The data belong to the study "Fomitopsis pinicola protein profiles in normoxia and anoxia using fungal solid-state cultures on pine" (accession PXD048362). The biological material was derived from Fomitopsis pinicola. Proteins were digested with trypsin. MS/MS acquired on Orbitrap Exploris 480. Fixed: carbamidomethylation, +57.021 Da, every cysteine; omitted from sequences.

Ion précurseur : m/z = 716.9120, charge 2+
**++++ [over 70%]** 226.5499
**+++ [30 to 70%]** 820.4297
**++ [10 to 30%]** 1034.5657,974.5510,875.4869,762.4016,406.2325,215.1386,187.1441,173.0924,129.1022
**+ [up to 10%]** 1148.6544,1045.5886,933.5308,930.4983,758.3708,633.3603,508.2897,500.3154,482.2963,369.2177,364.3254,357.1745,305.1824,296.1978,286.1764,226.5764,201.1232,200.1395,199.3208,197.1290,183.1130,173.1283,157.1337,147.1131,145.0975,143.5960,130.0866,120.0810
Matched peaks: 820.43 = y7, 933.53 = y8, 1034.57 = y9, 173.09 = b2, 286.18 = b3, 500.32 = b5, 482.30 = b5-H2O, 145.10 = a2, 120.08 = immonium F
Suggested sequence: TALLTLPATFTQR
P(correct): 90%
Chemical formula: C65H109N17O19 | Monoisotopic mass: 1431.8086 Da | Error: +0.6 ppm | Explained intensity: 24% | Cleavages seen: 5 of 12 | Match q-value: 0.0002 | From protein: Phosphatidate cytidylyltransferase, mitochondrial (FOMPIDRAFT_148453, S8FW20)